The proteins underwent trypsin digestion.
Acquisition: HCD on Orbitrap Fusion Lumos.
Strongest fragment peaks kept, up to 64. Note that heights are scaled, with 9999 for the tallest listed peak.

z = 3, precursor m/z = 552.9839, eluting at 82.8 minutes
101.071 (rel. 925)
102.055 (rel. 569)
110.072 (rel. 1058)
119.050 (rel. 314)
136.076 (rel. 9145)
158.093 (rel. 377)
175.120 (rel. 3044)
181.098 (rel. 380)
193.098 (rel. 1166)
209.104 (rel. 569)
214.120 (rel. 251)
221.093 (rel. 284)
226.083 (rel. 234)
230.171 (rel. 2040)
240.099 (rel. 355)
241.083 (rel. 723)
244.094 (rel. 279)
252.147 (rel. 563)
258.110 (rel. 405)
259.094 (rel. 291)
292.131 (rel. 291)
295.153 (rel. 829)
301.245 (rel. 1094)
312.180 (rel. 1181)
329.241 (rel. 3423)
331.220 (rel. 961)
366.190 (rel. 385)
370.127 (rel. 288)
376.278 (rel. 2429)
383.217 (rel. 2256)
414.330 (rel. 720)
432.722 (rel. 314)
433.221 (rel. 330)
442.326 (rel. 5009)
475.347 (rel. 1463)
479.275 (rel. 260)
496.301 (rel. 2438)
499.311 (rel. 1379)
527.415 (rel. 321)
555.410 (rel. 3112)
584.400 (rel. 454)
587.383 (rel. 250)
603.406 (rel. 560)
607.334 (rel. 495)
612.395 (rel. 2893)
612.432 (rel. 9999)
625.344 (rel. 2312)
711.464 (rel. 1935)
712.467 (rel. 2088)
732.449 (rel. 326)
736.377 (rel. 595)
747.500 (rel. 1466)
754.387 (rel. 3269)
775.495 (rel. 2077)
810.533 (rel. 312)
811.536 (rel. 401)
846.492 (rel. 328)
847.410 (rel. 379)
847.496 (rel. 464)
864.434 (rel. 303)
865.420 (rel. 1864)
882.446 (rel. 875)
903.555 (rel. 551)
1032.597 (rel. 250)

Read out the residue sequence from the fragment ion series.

Taking the precursor at m/z 552.9839 with its charge of 3+, we get a neutral mass of 1655.930 Da.

The y series is read from the C-terminus and starts from water plus a proton (19.018):
y1 175.120: +156.102 = R
y2 312.180: +137.060 = H
y3 383.217: +71.037 = A
y4 496.301: +113.084 = L/I
y5 625.344: +129.043 = E
y6 754.387: +129.043 = E
y7 882.446: +128.059 = Q
Gap between the last y ion and the whole peptide (MH+): 774.49 = an open gap

Series: b; read from: N-terminus; start: a proton (1.007):
b1 329.241: +328.234 = V with the terminal +229.16
b2 442.326: +113.085 = L/I
b3 555.410: +113.084 = L/I
b4 612.432: +57.022 = G
b5 775.495: +163.063 = Y
b6 903.555: +128.060 = Q
b7 1032.597: +129.042 = E

The peptide in the match is (+229.16)-VILGYQEELAHR, at 1655.920 Da by calculation. The ladders do not distinguish L from I.

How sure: 0.99
Fragment assignments: Q immonium at 101.071; E immonium at 102.055; H immonium at 110.072; Y immonium at 136.076; y1-NH3 at 158.093; y1 at 175.120; int. GY-CO at 193.098; int. AH at 209.104; int. GY at 221.093; whole tag at 230.171; int. QE-H2O at 240.099; int. EE-H2O at 241.083; int. QE at 258.110; int. EE at 259.094; int. YQ at 292.131; y2-NH3 at 295.153; a1 at 301.245; y2 at 312.180; b1 at 329.241; y3-NH3 at 366.190; y3 at 383.217; a2 at 414.330; y7-H2O++ at 432.722; y7-H2O++ M+1 at 433.221; b2 at 442.326; y4-NH3 at 479.275; y4 at 496.301; a3 at 527.415; b3 at 555.410; y5-H2O at 607.334; b4 at 612.432; y5 at 625.344; y6-H2O at 736.377; a5 at 747.500; y6 at 754.387; b5 at 775.495; y7-H2O at 864.434; y7-NH3 at 865.420; y7 at 882.446; b6 at 903.555; b7 at 1032.597